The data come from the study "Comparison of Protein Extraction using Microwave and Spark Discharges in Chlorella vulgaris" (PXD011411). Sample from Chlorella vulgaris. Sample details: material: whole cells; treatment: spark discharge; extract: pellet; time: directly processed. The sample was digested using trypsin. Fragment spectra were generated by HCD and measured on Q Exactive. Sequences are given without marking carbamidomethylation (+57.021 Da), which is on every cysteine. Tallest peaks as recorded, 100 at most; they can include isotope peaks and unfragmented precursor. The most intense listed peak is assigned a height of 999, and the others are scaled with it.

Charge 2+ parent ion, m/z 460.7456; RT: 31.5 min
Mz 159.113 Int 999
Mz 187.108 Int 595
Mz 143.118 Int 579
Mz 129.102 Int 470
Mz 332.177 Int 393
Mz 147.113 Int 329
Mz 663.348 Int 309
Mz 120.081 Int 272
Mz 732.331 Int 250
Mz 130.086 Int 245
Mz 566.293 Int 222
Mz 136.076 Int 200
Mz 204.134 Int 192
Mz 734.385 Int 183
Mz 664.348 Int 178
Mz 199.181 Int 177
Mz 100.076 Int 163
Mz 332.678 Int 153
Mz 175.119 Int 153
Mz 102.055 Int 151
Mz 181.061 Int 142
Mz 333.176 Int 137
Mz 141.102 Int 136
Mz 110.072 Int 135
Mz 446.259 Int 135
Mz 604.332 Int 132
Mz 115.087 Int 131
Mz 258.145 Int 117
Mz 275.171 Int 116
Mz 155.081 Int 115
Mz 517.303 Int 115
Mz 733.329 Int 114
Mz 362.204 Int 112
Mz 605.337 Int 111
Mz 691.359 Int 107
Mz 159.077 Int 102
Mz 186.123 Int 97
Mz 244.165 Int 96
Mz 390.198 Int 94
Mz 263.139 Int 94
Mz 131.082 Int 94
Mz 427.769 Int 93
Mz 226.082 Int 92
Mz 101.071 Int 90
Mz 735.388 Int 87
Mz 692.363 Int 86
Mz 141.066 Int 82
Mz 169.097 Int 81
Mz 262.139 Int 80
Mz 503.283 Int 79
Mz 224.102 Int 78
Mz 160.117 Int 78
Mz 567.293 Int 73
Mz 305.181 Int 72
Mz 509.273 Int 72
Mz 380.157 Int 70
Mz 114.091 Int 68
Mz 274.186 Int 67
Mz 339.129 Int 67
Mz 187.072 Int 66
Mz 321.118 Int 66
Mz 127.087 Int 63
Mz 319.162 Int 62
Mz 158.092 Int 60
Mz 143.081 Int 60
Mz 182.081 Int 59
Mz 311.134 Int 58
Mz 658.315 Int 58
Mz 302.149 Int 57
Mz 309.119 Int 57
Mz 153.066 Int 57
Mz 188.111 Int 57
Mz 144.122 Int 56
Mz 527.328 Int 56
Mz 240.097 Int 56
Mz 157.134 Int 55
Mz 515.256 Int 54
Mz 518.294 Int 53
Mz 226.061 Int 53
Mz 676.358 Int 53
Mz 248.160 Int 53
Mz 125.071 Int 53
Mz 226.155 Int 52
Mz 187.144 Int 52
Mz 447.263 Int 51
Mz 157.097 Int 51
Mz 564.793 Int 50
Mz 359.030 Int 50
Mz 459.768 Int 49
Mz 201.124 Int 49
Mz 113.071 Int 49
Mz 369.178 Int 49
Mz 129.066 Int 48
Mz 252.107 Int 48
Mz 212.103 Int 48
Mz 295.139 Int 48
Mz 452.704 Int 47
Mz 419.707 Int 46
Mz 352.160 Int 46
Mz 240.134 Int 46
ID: SVAPGFSAGK
Conf.: very high, 99%
Runners-up: none
Formula: C41H65N11O13; Calculated mass: 919.4763 Da; Error: +0.3 ppm; Backbone bonds with an ion: 8 of 9; Protein match: Uncharacterized protein (D9Q98_005558, A0A9D4TM70); Residues: 116-125; Cleavage: one end was not made by the enzyme; Order not shown by the fragments: S1-V2
Explained peaks:
147.113 → y1
204.134 → y2
275.171 → y3
362.204 → y4
509.273 → y5
566.293 → y6
663.348 → y7
332.177 → y7++
734.385 → y8
187.108 → b2
258.145 → b3
129.102 → y1-H2O
130.086 → y1-NH3
186.123 → y2-H2O
169.097 → b2-H2O
240.134 → b3-H2O
159.113 → a2
302.149 → PGF internal
120.081 → imm F
160.117 → a2 13C
188.111 → b2 13C
332.678 → y7++ 13C
567.293 → y6 13C
664.348 → y7 13C
735.388 → y8 13C